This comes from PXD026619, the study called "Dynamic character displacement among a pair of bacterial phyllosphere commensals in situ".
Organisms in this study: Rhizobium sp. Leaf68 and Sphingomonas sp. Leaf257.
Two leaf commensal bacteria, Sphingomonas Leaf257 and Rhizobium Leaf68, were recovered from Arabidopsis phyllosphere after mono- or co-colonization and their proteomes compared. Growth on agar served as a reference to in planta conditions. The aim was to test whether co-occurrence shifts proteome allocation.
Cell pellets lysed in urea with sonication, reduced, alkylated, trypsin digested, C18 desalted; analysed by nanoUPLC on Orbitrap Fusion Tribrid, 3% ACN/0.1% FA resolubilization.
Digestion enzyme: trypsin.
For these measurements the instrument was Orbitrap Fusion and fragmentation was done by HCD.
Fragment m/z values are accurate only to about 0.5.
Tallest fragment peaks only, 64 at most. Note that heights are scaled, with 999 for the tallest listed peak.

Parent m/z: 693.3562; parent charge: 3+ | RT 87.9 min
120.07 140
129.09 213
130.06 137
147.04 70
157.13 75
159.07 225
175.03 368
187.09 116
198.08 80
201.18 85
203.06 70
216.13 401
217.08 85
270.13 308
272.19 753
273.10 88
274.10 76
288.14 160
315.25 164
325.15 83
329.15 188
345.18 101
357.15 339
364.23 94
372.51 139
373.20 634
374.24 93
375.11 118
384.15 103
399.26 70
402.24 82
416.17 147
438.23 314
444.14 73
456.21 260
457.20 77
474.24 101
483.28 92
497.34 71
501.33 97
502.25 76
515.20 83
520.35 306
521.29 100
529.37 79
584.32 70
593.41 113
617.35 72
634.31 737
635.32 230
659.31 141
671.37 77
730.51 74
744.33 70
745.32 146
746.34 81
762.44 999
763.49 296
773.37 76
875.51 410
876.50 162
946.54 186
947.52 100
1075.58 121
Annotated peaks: 272.19 = y(2) | 373.20 = y(3) | 187.09 = y(3)^2 | 520.35 = y(4) | 634.31 = y(5) | 762.44 = y(6) | 875.51 = y(7) | 946.54 = y(8) | 1075.58 = y(9) | 288.14 = b(3) | 375.11 = b(4) | 474.24 = b(5) | 438.23 = b(9)^2 | 659.31 = b(13)^2 | 617.35 = y(5)-17 | 744.33 = y(6)-18 | 529.37 = y(9)-18^2 | 270.13 = b(3)-18 | 357.15 = b(4)-18 | 456.21 = b(5)-18 | 671.37 = b(7)-18 | 147.04 = a(2) | 175.03 = b(2) or y(1) | 593.41 = b(12)-18^2 or y(10)-18^2 | 120.07 = imm. F | 374.24 = y(3) iso1 | 457.20 = b(5)-18 iso1 | 521.29 = y(4) iso1 | 635.32 = y(5) iso1 | 763.49 = y(6) iso1 | 876.50 = y(7) iso1 | 947.52 = y(8) iso1
ID: SSISVSQVSQEAIQNFTPR, probability 0.99
Chemical formula: C88H144N26O32; Intensity explained: 69%; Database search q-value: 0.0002; Residues the ladder does not order: S1-I3, S6-S9, P18-R19